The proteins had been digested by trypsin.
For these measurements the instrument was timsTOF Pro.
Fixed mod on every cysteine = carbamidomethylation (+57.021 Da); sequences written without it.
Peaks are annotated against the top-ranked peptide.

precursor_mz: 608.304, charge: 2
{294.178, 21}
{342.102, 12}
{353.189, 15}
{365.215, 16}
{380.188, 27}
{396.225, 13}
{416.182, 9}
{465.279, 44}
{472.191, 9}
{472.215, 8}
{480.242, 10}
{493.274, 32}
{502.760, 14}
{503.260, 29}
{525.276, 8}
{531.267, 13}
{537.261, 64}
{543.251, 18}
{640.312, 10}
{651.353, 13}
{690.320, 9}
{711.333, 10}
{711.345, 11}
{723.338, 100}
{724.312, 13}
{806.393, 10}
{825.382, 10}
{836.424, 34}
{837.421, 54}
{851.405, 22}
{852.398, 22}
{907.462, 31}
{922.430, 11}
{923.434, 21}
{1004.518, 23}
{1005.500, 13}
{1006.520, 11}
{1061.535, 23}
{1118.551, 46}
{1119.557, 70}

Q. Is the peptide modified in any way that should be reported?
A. Modifications to report: none.

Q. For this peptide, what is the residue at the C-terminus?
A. Lysine, i.e. K.

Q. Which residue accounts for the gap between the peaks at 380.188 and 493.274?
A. The residue matching the gap of 113.086 is leucine or isoleucine (L/I), residue mass 113.084.

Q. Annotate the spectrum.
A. y2 at 294.178 | y3 at 365.215 | b5 at 380.188 | a6 at 465.279 | int. LWGD at 472.215 | y4 at 480.242 | b6 at 493.274 | y9(2+) at 502.760 | int. PALWG at 525.276 | y10(2+) at 531.267 | y5 at 537.261 | y6 at 723.338 | y7 at 836.424 | b9 at 851.405 | y8 at 907.462 | b10 at 922.430 | y9 at 1004.518 | y10 at 1061.535 | y11 at 1118.551

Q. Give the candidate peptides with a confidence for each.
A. PGGPALWGDAFK
Chance of being right: 99%

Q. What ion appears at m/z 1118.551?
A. m/z 1118.551 is labelled y11, which refers to the last 11 residues (GGPALWGDAFK), charge 1+.

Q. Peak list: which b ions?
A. b5, b6, b9 and b10.

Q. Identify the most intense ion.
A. The signal at m/z 723.338 is annotated y6: the last 6 residues (WGDAFK), charge 1+.